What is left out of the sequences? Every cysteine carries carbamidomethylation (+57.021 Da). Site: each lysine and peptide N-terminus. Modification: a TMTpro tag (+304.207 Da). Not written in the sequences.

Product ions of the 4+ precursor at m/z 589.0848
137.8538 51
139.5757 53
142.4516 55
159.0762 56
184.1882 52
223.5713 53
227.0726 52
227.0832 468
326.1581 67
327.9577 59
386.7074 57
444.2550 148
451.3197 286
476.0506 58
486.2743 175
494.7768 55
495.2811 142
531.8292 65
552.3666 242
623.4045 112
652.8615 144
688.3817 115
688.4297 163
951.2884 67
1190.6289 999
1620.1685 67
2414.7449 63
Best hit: AGLHGFTMALAQEVATK
Estimated confidence: 90%
PTMs: only the fixed ones
Share of listed intensity explained: 47%
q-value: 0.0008
Order taken from the database: A1-F6, M8-A9, L10-V14
Interpreted peaks:
  444.2550 b6^2
  451.3197 y1
  494.7768 b7^2
  552.3666 y2
  623.4045 y3
  1190.6289 b9

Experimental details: Digest: trypsin. Measured on Orbitrap Exploris 480. Note that fragments of known charge are reported as if singly charged.